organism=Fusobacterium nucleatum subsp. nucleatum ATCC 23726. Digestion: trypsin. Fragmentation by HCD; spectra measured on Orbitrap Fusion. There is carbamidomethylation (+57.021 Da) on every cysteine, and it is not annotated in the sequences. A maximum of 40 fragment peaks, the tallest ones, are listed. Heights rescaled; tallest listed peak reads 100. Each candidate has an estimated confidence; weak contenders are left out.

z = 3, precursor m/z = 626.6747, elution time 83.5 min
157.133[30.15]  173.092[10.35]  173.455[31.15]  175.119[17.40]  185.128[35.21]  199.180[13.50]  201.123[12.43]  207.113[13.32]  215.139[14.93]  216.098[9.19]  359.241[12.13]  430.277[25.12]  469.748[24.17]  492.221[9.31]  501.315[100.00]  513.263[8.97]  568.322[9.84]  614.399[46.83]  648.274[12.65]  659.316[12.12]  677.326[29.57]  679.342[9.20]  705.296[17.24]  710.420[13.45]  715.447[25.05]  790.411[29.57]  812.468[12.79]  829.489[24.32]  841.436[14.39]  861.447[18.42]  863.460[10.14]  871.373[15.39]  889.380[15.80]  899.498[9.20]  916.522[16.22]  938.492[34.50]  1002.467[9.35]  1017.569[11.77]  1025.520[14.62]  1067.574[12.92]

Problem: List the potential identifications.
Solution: KFGGADTLATSNTIAAAIR
Posterior probability: 99%

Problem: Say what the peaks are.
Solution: 157.133 int(LA-CO) | 173.092 int(AT) | 175.119 y1 | 185.128 int(LA) | 215.139 int(TL) | 216.098 int(NT) | 359.241 y3 | 430.277 y4 | 501.315 y5 | 614.399 y6 | 659.316 b7-H2O | 677.326 b7 | 715.447 y7 | 790.411 b8 | 812.468 y8-NH3 | 829.489 y8 | 861.447 b9 | 899.498 y9-NH3 | 916.522 y9 | 1017.569 y10
Another precursor seems to contribute: EAEAHQGPSIIIAYSPCINHGIK/4 at m/z 627.07, with 568.322 y5 | 841.436 y7 | 938.492 y8 | 1025.520 y9